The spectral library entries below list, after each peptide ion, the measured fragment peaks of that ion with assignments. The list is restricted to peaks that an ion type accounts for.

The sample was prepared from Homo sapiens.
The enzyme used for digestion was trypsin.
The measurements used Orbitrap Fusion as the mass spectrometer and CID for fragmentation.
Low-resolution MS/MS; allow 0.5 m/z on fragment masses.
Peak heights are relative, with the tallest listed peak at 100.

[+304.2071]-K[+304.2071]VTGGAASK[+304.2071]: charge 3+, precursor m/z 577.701
    389.2; I=45.8 "y6-NH3^2+ or y6-H2O^2+"
    418.8; I=30.0 "b2^2+"
    469.4; I=48.2 "b3^2+"
    538.3; I=44.4 "y2"
    561.9; I=100.0 "b6^2+"
    571.7; I=80.8 "parent-H2O^3+"
    597.2; I=46.8 "b7^2+"
    609.4; I=18.0 "y3"
    794.5; I=34.3 "y6"
    895.6; I=22.0 "y7"
Match probability: 0.99

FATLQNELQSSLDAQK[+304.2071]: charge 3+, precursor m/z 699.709
    450.3; I=7.7 "b8-H2O^2+"
    451.3; I=100.0 "y1"
    452.3; I=18.4 "y1 13C"
    526.9; I=14.2 "y7^2+"
    561.3; I=12.2 "b5"
    579.4; I=58.3 "y2"
    582.0; I=10.7 "y8-H2O^2+"
    591.1; I=9.1 "y8^2+"
    601.5; I=13.0 "b11-H2O^2+"
    647.4; I=14.4 "y9^2+ or a6"
    650.5; I=16.4 "y3"
    658.2; I=54.1 "b12-H2O^2+"
    667.1; I=11.9 "b12^2+"
    715.6; I=10.2 "b13-H2O^2+"
    724.6; I=41.9 "b13^2+"
    748.5; I=7.6 "y4-NH3"
    751.1; I=18.1 "b14-H2O^2+"
    760.1; I=57.3 "b14^2+"
    765.5; I=26.1 "y4"
    769.0; I=12.5 "y11^2+"
    804.5; I=14.8 "b7"
    805.5; I=7.6 "b7 13C"
    815.2; I=11.7 "b15-H2O^2+"
    824.2; I=24.4 "b15^2+ or y12-H2O^2+"
    917.5; I=10.3 "b8"
    1045.6; I=21.5 "b9"
    1046.5; I=10.5 "b9 13C"
Match probability: 0.99